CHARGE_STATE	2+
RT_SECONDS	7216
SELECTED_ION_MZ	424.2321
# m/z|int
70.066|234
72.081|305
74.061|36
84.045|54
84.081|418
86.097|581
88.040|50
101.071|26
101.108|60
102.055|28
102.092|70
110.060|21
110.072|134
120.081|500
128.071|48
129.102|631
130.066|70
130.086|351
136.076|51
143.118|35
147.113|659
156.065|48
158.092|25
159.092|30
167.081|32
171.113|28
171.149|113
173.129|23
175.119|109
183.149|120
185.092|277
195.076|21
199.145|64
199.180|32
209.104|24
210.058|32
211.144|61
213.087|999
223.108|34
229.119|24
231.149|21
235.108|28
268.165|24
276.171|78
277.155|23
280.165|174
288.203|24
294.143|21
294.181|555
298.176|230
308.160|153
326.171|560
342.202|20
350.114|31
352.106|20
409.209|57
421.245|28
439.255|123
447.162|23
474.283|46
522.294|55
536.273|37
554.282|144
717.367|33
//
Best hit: DPLLDFK, probability 98%
Molecular formula: C40H62N8O12; Theoretical neutral mass: 846.4487 Da; Mass error: +1.1 ppm; Share of listed intensity explained: 79%; Protein: Protein shortage in chiasmata 1 ortholog (SHOC1, Q5VXU9); Residues: 118-124; Protein's organism: Homo sapiens
Fragment assignments: 70.066 [P immonium] | 84.081 [K-NH3 immonium] | 86.097 [L/I immonium] | 88.040 [a(1)] | 101.108 [K immonium] | 120.081 [F immonium] | 129.102 [y(1)-H2O] | 130.086 [y(1)-NH3] | 147.113 [y(1)] | 183.149 [internal-PL-CO] | 185.092 [a(2)] | 195.076 [b(2)-H2O] | 211.144 [internal-PL] | 213.087 [b(2)] | 229.119 [internal-LD] | 276.171 [y(2)-H2O] | 277.155 [y(2)-NH3] | 294.181 [y(2)] | 298.176 [a(3)] | 308.160 [b(3)-H2O] | 326.171 [b(3)] | 342.202 [internal-LLD] | 409.209 [y(3)] | 421.245 [b(4)-H2O] | 439.255 [b(4)] | 522.294 [y(4)] | 536.273 [b(5)-H2O] | 554.282 [b(5)]

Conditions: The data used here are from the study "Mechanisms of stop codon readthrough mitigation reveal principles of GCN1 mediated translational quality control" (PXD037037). The study covers Caenorhabditis elegans and Homo sapiens. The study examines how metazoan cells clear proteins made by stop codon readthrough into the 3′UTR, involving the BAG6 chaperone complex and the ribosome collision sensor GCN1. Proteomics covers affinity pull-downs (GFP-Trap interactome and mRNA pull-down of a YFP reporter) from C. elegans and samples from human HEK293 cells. The digest was prepared with trypsin. Note that the data were acquired on Q Exactive HF with HCD fragmentation.